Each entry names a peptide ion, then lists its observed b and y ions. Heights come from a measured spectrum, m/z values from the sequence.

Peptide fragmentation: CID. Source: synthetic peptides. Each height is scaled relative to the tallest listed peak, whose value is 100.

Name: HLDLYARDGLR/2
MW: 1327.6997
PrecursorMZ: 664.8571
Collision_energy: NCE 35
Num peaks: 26
251.150 8 b2
288.203 2 y2
321.666 1 b5++
345.224 59 y3
357.184 3 b6++
366.177 10 b3
425.730 3 y7++
435.235 1 b7++
460.251 12 y4
479.261 4 b4
482.272 47 y8++
492.749 13 b8++
521.259 2 b9++
539.786 18 y9++
577.801 5 b10++
596.328 7 y10++
642.325 13 b5
687.390 2 y6
713.362 3 b6
850.453 3 y7
869.463 8 b7
963.537 20 y8
984.490 100 b8
1041.511 4 b9
1078.564 4 y9
1154.595 15 b10

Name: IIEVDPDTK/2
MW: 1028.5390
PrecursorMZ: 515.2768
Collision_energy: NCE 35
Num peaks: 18
147.113 1 y1
227.175 29 b2
248.160 4 y2
288.137 1 y5++
356.218 12 b3
363.187 1 y3
402.193 1 y7++
455.286 5 b4
458.735 5 y8++
460.240 14 y4
570.313 8 b5
575.267 12 y5
667.366 1 b6
674.336 22 y6
782.393 4 b7
803.378 100 y7
883.441 1 b8
916.462 3 y8

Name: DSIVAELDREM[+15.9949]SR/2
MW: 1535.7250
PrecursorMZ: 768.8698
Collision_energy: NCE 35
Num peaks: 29
262.151 3 y2
316.150 18 b3
405.182 1 y6++
409.186 8 y3
415.219 7 b4
461.724 10 y7++
486.256 4 b5
500.259 1 b9++
526.245 2 y8++
538.229 7 y4
561.764 4 y9++
611.298 3 y10++
615.298 7 b6
638.298 1 b11++
667.840 6 y11++
694.330 42 y5
711.356 100 y12++
728.383 52 b7
809.357 2 y6
843.409 11 b8
922.441 5 y7
999.511 6 b9
1051.484 1 y8
1122.521 1 y9
1128.553 20 b10
1221.589 1 y10
1275.589 2 b11
1334.673 1 y11
1362.621 3 b12

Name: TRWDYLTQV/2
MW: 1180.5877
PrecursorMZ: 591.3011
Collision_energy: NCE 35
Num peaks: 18
246.145 23 y2
258.156 7 b2
280.135 1 b4++
347.193 37 y3
418.208 4 b6++
444.235 5 b3
460.277 27 y4
468.732 32 b7++
532.762 100 b8++
559.262 14 b4
623.340 6 y5
722.326 27 b5
738.367 1 y6
835.410 98 b6
924.446 9 y7
936.457 67 b7
1064.516 10 b8
1080.547 1 y8

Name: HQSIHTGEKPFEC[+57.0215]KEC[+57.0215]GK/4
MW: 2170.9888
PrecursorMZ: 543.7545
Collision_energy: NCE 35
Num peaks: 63
177.082 1 b3++
204.134 3 y2
235.454 2 b6+++
247.107 1 y4++
254.461 2 b7+++
261.116 1 y6+++
266.125 19 b2
297.475 1 b8+++
302.154 30 b5++
304.130 1 y7+++
311.155 5 y5++
340.174 2 b9+++
352.677 18 b6++
353.153 18 y8+++
353.157 18 b3
364.165 19 y3
372.525 8 b10+++
381.188 2 b7++
385.504 2 y9+++
391.170 67 y6++
421.547 3 b11+++
428.202 4 y10+++
445.709 9 b8++
455.691 5 y7++
466.241 23 b4
471.216 1 y11+++
490.223 13 y12+++
493.208 19 y4
517.905 32 b13+++
523.906 68 y13+++
529.226 16 y8++
558.283 6 b10++
560.603 9 b14+++
569.592 26 y14+++
577.752 22 y9++
603.300 30 b5
603.618 30 b15+++
607.287 8 y15+++
621.302 17 y5
631.817 9 b11++
641.800 21 y10++
675.968 83 b17+++
678.984 47 y17+++
696.339 41 b12++
704.347 3 b6
706.321 10 y11++
734.832 69 y12++
761.369 1 b7
776.354 21 b13++
781.333 22 y6
785.355 100 y13++
840.402 2 b14++
853.885 9 y14++
890.411 4 b8
910.376 7 y7
910.427 7 y15++
953.943 1 y16++
984.938 1 b16++
1013.449 1 b17++
1018.506 1 b9
1057.444 2 y8
1154.497 8 y9
1282.592 1 y10

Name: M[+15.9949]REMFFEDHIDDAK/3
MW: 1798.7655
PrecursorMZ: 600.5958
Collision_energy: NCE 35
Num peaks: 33
217.097 1 b3++
218.150 11 y2
281.148 1 y5++
304.144 1 b2
333.177 2 y3
349.677 2 y6++
356.151 1 b5++
407.190 2 y7++
433.186 1 b3
448.204 1 y4
471.712 1 y8++
494.207 1 b7++
545.246 1 y9++
551.720 1 b8++
561.288 3 y5
564.227 3 b4
618.780 1 y10++
620.250 5 b9++
676.792 3 b10++
684.300 1 y11++
698.347 2 y6
711.295 2 b5
734.305 7 b11++
748.822 1 y12++
791.819 100 b12++
813.374 2 y7
827.337 7 b13++
858.364 2 b6
942.416 1 y8
987.406 2 b7
1089.485 1 y9
1102.433 3 b8
1239.492 1 b9

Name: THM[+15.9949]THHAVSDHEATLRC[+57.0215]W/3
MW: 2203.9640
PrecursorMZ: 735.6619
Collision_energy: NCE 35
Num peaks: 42
239.114 15 b2
261.118 1 y3++
365.128 5 y2
368.184 1 y5++
381.161 3 b6++
386.149 6 b3
416.680 3 b7++
466.214 6 b8++
468.224 2 y7++
487.197 2 b4
521.229 11 y3
536.753 46 y8++
567.243 20 b10++
594.267 10 y9++
624.256 7 b5
634.313 11 y4
635.773 18 b11++
637.783 12 y10++
687.317 20 y11++
700.294 45 b12++
722.836 9 y12++
735.361 1 y5
761.315 5 b6
786.336 3 b14++
791.365 31 y13++
806.398 52 y6
832.352 4 b7
842.878 5 b15++
859.894 20 y14++
910.418 39 y15++
920.929 13 b16++
931.420 10 b8
935.440 34 y7
983.936 100 y16++
1052.465 1 y17++
1072.499 18 y8
1133.479 18 b10
1187.526 2 y9
1274.558 8 y10
1373.627 3 y11
1444.664 2 y12
1581.723 1 y13